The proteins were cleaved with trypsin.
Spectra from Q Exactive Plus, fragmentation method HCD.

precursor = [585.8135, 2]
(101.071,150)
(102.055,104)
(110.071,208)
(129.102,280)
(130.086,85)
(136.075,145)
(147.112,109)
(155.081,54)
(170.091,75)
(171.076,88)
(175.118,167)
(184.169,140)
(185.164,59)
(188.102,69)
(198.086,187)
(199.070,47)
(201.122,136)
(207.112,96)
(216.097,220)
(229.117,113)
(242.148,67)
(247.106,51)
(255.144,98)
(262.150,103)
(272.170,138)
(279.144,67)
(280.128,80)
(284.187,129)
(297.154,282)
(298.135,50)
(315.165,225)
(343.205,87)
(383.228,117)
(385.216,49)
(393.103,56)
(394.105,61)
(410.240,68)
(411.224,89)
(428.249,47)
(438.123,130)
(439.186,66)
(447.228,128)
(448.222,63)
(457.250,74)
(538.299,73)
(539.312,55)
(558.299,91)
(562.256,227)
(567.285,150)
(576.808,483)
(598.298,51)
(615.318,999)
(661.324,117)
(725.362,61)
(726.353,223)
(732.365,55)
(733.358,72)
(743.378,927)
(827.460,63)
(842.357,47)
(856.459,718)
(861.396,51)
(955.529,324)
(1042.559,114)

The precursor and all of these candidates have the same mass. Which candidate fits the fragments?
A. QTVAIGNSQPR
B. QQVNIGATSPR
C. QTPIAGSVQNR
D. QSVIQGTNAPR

Answer: D
Number of matched b and y ions: 3 for A, 3 for B, 2 for C and 13 for D.

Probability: 99%
Fragment annotation:
m/z 101.071: a1
m/z 175.118: y1
m/z 188.102: a2
m/z 198.086: b2-H2O
m/z 199.070: b2-NH3
m/z 216.097: b2
m/z 242.148: int(IQ)
m/z 255.144: y2-NH3
m/z 272.170: y2
m/z 297.154: b3-H2O
m/z 298.135: b3-NH3
m/z 315.165: b3
m/z 343.205: y3
m/z 410.240: b4-H2O
m/z 411.224: b4-NH3
m/z 428.249: b4
m/z 457.250: y4
m/z 538.299: b5-H2O
m/z 558.299: y5
m/z 576.808: p-H2O++
m/z 598.298: y6-NH3
m/z 615.318: y6
m/z 725.362: y7-H2O
m/z 726.353: y7-NH3
m/z 743.378: y7
m/z 856.459: y8
m/z 955.529: y9
m/z 1042.559: y10